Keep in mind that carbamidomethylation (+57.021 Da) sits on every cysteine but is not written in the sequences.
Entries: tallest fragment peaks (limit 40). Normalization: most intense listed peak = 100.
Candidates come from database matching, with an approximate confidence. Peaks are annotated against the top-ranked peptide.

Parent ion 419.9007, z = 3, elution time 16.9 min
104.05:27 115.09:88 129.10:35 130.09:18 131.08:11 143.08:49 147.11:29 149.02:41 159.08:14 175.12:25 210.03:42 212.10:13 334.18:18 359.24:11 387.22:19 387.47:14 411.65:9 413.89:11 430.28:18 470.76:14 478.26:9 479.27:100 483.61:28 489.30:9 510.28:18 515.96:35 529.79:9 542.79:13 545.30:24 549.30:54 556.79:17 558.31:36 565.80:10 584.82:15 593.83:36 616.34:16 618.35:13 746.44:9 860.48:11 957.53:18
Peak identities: 147.11: y1, 489.30: y5, 618.35: y6, 746.44: y7, 860.48: y8, 957.53: y9, 479.27: y9++, 529.79: y10++, 558.31: y11++, 593.83: y12++, 143.08: b2, 129.10: y1-H2O, 130.09: y1-NH3, 470.76: y9-NH3++, 549.30: y11-H2O++, 584.82: y12-H2O++, 115.09: a2, 131.08: GT-CO internal, 159.08: GT internal, 212.10: PN internal
Plausible peptides:
1. AAGTPNKETAGLK	99%
Modifications: none | Formula: C53H92N16O19 | Precursor mass error: +6.2 ppm | Bond coverage: 9 of 12 | Protein's organism: Homo sapiens

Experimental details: The sample was prepared from Homo sapiens. Experimental condition: strain: HUVEC; material: endothelial cell lysate immunoprecipitate; treatment: untreated; time: 0 min; method: nanoLC-MS/MS Q Exactive, label-free DDA. Fragmented by HCD.